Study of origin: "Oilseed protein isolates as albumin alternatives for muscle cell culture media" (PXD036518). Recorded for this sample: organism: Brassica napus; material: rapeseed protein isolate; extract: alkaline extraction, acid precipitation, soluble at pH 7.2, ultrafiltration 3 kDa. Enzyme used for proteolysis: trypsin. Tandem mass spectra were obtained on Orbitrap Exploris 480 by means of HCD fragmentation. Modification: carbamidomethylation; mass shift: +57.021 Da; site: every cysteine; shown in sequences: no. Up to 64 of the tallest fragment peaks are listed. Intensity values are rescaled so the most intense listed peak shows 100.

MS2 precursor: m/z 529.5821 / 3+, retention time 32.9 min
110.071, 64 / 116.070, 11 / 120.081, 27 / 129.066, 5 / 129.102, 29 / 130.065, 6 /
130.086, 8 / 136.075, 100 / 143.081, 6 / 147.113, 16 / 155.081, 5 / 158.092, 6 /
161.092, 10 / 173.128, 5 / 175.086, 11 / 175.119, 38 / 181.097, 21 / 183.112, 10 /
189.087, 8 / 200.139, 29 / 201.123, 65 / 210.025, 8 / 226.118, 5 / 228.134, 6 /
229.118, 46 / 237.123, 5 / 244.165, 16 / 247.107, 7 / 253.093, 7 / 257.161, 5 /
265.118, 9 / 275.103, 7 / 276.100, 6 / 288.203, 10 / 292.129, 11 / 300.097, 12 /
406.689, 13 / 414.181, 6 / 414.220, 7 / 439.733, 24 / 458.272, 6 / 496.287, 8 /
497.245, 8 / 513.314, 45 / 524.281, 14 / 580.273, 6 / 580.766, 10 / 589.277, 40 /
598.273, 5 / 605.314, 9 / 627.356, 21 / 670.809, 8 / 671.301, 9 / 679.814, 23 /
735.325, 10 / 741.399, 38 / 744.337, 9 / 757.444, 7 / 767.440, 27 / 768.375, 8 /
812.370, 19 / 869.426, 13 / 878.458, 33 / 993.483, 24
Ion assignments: 110.071 = Imm-H, 136.075 = Imm-Y, 158.092 = y1-NH3, 175.119 = y1, 201.123 = a2, 226.118 = internal PQ, 229.118 = b2, 253.093 = internal DH, 257.161 = y4^2, 288.203 = y2, 439.733 = y7^2, 496.287 = y4-NH3, 497.245 = y8^2, 513.314 = y4, 589.277 = y9-H2O^2, 627.356 = y5, 670.809 = y10-H2O^2, 671.301 = y10-NH3^2, 679.814 = y10^2, 735.325 = y11-H2O^2, 741.399 = y6, 744.337 = y11^2, 878.458 = y7, 993.483 = y8
Sequence: VEYW(ox)DHNNPQIR
Match confidence: 0.75
Neutral mass: 1585.724 Da